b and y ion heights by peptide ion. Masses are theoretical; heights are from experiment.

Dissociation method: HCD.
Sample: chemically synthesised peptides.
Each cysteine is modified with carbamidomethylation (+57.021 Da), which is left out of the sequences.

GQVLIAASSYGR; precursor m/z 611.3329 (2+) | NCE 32
711.342:1.00 (y7);186.087:0.75 (b2);824.426:0.70 (y8);285.156:0.57 (b3);937.510:0.55 (y9);
640.305:0.38 (y6);1036.579:0.23 (y10);569.268:0.20 (y5);398.240:0.19 (b4);482.236:0.08 (y4);
395.204:0.04 (y3);511.324:0.04 (b5);175.119:0.03 (y1);582.361:0.02 (b6);232.140:0.02 (y2);
653.398:0.01 (b7);412.717:0.01 (y8²⁺)

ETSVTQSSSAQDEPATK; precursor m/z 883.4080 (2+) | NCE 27
1120.512:1.00 (y11);416.250:0.96 (y4);1349.618:0.96 (y13);1033.480:0.70 (y10);1248.570:0.37 (y12);
946.448:0.31 (y9);859.416:0.25 (y8);318.130:0.22 (b3);545.293:0.21 (y5);675.313:0.17 (y13²⁺);
248.160:0.15 (y2);231.098:0.14 (b2);660.320:0.14 (y6);788.378:0.13 (y7);518.246:0.12 (b5);
417.198:0.11 (b4)

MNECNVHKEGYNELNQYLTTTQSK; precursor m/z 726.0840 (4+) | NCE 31
665.346:1.00 (y6);778.430:0.77 (y7);564.299:0.35 (y5);803.325:0.29 (b13²⁺);980.917:0.27 (b16²⁺);
941.494:0.27 (y8);859.867:0.21 (b14²⁺);463.251:0.21 (y4);916.888:0.20 (b15²⁺);246.091:0.15 (b2);
234.145:0.14 (y2);362.203:0.14 (y3);611.595:0.12 (b15³⁺);147.113:0.09 (y1);375.133:0.08 (b3);
738.803:0.08 (b12²⁺);654.281:0.06 (b16³⁺);535.886:0.05 (b13³⁺);1069.552:0.05 (y9);573.580:0.05 (b14³⁺);
885.334:0.05 (b7)

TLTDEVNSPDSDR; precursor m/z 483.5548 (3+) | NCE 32
589.258:1.00 (y5);295.132:0.67 (y5²⁺);492.205:0.56 (y4);377.178:0.42 (y3);676.290:0.21 (y6);
175.119:0.21 (y1);215.139:0.19 (b2);790.333:0.09 (y7);338.648:0.08 (y6²⁺);290.146:0.04 (y2);
560.256:0.03 (b5);889.401:0.02 (y8);431.214:0.01 (b4)